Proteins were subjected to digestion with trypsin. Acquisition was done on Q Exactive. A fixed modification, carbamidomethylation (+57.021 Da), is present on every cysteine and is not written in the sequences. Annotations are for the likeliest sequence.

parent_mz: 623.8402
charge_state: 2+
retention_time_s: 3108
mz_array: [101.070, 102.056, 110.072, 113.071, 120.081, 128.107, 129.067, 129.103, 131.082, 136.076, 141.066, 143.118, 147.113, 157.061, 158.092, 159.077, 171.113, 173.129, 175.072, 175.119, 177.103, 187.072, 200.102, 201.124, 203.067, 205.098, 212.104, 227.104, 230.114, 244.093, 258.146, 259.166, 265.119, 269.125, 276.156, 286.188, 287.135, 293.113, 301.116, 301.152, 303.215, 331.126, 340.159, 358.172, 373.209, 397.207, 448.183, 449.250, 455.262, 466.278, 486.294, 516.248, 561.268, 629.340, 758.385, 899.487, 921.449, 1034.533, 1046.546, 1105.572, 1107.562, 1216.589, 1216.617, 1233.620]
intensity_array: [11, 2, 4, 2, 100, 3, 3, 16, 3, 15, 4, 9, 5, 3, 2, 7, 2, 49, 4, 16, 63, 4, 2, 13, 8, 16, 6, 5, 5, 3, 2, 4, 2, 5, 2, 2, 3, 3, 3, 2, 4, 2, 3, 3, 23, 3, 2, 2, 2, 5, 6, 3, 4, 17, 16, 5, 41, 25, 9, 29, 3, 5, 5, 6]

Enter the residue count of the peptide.
A total of 11 residues.

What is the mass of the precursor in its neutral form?
With 1.00728 as the proton mass, (m/z − 1.00728) × 2 = 1245.666 Da.

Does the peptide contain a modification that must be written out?
No, none.

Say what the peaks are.
imm. F at 120.081 | a2 at 173.129 | y3 at 373.209 | y1-H2O at 129.103 | b2 at 201.124 | y9 at 1046.546 | y4 at 486.294 | y1 at 147.113 | y8 at 899.487 | b5-H2O at 516.248 | internal GEN at 301.116 | y2 at 276.156 | y2-H2O at 258.146 | internal FGEN at 448.183 | imm. E at 102.056

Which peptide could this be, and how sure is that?
1. TVFGENILPEK - 0.99
Probable second peptide in the scan: GFSDAGTQALYEYYKR/3 at m/z 623.63, with y1 at 175.119 | b2 at 205.098 | y2 at 303.215 | y3 at 466.278 | y4 at 629.340 | y5 at 758.385 | y6 at 921.449 | y7 at 1034.533 | y8 at 1105.572